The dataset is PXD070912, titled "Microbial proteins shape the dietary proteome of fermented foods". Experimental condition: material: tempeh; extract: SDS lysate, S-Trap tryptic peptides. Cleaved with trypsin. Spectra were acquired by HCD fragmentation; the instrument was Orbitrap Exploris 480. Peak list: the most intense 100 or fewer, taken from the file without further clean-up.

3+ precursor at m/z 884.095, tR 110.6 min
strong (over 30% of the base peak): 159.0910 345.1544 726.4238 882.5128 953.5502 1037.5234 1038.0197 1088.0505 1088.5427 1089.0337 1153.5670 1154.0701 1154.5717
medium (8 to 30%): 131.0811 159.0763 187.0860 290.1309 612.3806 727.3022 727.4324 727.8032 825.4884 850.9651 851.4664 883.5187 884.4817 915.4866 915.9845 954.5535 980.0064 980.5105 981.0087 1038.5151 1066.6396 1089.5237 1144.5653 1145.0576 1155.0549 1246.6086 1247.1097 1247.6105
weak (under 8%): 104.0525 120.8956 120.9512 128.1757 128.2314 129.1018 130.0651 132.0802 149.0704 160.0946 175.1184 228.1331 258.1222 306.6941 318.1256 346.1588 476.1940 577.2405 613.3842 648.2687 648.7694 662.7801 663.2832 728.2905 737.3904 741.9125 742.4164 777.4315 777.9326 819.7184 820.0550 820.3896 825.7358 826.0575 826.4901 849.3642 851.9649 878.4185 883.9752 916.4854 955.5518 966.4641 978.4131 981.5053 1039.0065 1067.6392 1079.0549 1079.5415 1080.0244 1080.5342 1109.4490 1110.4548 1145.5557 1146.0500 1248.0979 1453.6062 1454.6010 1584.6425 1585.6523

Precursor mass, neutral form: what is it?
The calculation (m/z − 1.00728) × 3 returns 2649.263 Da.

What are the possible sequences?
SAWMTDEEFAREMLAGVNPNLIR
Chance of being right: 0.99

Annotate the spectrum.
159.0910: imm(W), 1088.5427: y19 2+ isotope, 1088.0505: y19 2+, 1154.0701: y20 2+ isotope, 1153.5670: y20 2+, 345.1544: b3, 1154.5717: y20 2+ 2nd isotope, 953.5502: y9, 1038.0197: y18 2+ isotope, 1037.5234: y18 2+, 726.4238: y6, 612.3806: y5, 1038.5151: y18 2+ 2nd isotope, 980.5105: y17 2+ isotope, 980.0064: y17 2+, 1247.1097: y21 2+ isotope, 954.5535: y9 isotope, 131.0811: a2, 1066.6396: y10, 1246.6086: y21 2+, 727.3022: b12 2+, 1247.6105: y21 2+ 2nd isotope, 915.4866: y16 2+, 850.9651: y15 2+, 915.9845: y16 2+ isotope, 727.8032: b12 2+ isotope, 290.1309: WM-CO internal, 1145.0576: y20-H2O 2+ isotope, 851.4664: y15 2+ isotope, 159.0763: b2, 727.4324: y6 isotope, 981.0087: y17 2+ 2nd isotope, 1144.5653: y20-H2O 2+, 825.4884: y7, 1079.5415: y19-NH3 2+, 160.0946: imm(W) isotope, 346.1588: b3 isotope, 175.1184: y1, 1067.6392: y10 isotope, 104.0525: imm(M), 1145.5557: y20-H2O 2+ 2nd isotope, 476.1940: b4, 777.4315: y14 2+, 613.3842: y5 isotope, 741.9125: y13 2+, 1584.6425: b13, 1453.6062: b12, 318.1256: WM internal, 1585.6523: b13 isotope, 777.9326: y14 2+ isotope, 916.4854: y16 2+ 2nd isotope, 851.9649: y15 2+ 2nd isotope, 742.4164: y13 2+ isotope, 258.1222: AW internal, 1454.6010: b12 isotope, 577.2405: b5, 1079.0549: y19-H2O 2+, 955.5518: y9 2nd isotope, 662.7801: b11 2+, 663.2832: b11 2+ isotope, 306.6941: y5 2+, 826.4901: y7 isotope, 228.1331: NL internal, 849.3642: b14 2+, 878.4185: precursor-NH3 3+, 981.5053: y17 2+ 3rd isotope, 1146.0500: y20-H2O 2+ 3rd isotope

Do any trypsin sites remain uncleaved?
It contains 1, located after R11.

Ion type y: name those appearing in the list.
y1, y5, y6, y7, y9, y10, y13, y14, y15, y16, y17, y18, y19, y20 and y21.

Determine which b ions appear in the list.
b2, b3, b4, b5, b11, b12, b13 and b14.